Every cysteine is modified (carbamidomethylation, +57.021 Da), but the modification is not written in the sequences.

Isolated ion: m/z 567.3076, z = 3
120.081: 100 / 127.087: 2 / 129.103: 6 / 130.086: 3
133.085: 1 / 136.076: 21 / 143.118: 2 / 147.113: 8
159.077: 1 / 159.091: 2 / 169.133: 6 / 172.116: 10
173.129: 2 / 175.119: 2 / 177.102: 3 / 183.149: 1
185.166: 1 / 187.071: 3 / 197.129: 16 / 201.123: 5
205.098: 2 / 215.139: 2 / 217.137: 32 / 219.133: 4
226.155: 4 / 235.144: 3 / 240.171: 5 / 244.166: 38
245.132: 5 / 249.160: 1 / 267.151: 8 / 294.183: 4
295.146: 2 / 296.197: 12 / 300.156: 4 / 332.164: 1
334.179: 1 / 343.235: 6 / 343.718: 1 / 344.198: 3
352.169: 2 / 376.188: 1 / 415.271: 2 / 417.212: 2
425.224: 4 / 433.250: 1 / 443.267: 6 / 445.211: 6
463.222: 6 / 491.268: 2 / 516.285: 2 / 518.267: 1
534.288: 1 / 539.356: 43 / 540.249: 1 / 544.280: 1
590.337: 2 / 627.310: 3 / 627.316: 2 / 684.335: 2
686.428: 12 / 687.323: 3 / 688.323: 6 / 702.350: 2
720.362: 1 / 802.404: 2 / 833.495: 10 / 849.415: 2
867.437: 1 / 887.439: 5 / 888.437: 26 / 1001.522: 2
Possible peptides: {"EGIYVTGFFFPVVPK": "near certain"}
Modified residues: none | Molecular formula: C86H122N16O20 | Explained intensity: 70% | Measured neutral mass: 1698.901 Da | Order not fixed by the main ion series: E1-G2, V5-G7, P11-V12
Peak identities:
120.08 F immonium
539.36 y(5)
244.17 y(2)
136.08 Y immonium
197.13 internal-PV
296.20 internal-PVV
686.43 y(6)
833.50 y(7)
267.15 internal-FF-CO
147.11 y(1)
443.27 internal-FPVV
343.24 y(3)
129.10 y(1)-H2O
445.21 b(4)-H2O
463.22 b(4)
169.13 internal-PV-CO
201.12 internal-VT
226.16 y(2)-H2O
300.16 b(3)
187.07 b(2)
177.10 internal-GF-CO
344.20 internal-FPV
130.09 y(1)-NH3
491.27 internal-FFPV
295.15 internal-FF
173.13 internal-VT-CO
205.10 internal-GF
352.17 internal-GFF
702.35 b(7)-H2O
849.42 b(8)-H2O
544.28 b(5)-H2O
720.36 b(7)
343.72 y(6) 2+
867.44 b(8)
334.18 internal-GIY
159.08 a(2)

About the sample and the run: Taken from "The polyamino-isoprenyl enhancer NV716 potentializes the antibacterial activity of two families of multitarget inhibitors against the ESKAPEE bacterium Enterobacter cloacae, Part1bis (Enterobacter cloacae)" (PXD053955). Organism: Enterobacter cloacae. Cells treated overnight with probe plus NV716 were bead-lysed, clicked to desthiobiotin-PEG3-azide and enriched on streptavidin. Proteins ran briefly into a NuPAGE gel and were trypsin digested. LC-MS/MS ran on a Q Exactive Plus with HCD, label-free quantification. The sample: strain: ATCC 23355; material: cell lysate; extract: streptavidin enrichment of click-labelled proteins. The peptides come from proteins digested with trypsin. The mass spectrometer was Q Exactive Plus. Note that fragments of known charge are reported as if singly charged.